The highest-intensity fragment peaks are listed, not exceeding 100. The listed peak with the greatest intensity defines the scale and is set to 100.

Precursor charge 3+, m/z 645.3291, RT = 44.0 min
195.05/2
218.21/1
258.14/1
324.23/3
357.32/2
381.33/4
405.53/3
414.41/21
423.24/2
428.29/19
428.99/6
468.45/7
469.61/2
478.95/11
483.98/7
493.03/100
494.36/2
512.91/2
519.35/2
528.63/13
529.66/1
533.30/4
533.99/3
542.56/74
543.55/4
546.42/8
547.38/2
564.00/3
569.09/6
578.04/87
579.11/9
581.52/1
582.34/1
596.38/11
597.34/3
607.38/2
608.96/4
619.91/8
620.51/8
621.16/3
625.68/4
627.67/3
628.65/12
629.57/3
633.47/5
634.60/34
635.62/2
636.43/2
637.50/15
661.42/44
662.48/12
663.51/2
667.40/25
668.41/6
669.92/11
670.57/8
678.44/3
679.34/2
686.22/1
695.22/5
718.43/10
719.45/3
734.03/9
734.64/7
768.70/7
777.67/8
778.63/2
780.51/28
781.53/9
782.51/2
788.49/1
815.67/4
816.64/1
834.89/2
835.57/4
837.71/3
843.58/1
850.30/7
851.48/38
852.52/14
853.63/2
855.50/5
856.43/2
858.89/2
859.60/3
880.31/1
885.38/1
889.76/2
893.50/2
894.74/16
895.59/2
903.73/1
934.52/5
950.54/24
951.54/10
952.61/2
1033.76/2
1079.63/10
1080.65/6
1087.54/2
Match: RFIEDGHEVALAQSYAK, 99%
Modifications: none
Calculated monoisotopic mass: 1932.9694 Da
Precursor mass error: -2.0 ppm
Matched intensity: 71%
Cleavages seen: 12 of 16
Neutral mass: 1932.965 Da
Order not shown by the fragments: R1-E4, Y15-A16
Assigned peaks:
| m/z | ion |
|---|---|
| 381.33 | y3 |
| 468.45 | y4 |
| 596.38 | y5 |
| 667.40 | y6 |
| 780.51 | y7 |
| 851.48 | y8 |
| 950.54 | y9 |
| 1079.63 | y10 |
| 608.96 | y11^2+ |
| 637.50 | y12^2+ |
| 546.42 | b4 |
| 661.42 | b5 |
| 718.43 | b6 |
| 855.50 | b7 |
| 428.29 | b7^2+ |
| 493.03 | b8^2+ |
| 542.56 | b9^2+ |
| 578.04 | b10^2+ |
| 634.60 | b11^2+ |
| 669.92 | b12^2+ |
| 734.03 | b13^2+ |
| 894.74 | b16^2+ |
| 469.61 | y4 13C |
| 547.38 | b4 13C |
| 597.34 | y5 13C |
| 662.48 | b5 13C |
| 668.41 | y6 13C |
| 719.45 | b6 13C |
| 781.53 | y7 13C |
| 852.52 | y8 13C |
| 856.43 | b7 13C |
| 951.54 | y9 13C |
| 1080.65 | y10 13C |

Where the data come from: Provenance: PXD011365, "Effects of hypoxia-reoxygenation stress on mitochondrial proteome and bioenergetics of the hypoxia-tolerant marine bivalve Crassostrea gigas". Species of origin: Magallana gigas. Conditions of this sample: material: gill mitochondria. Digestion of the proteins employed trypsin. For these spectra the fragmentation method was CID. Fragment tolerance: 0.5 m/z.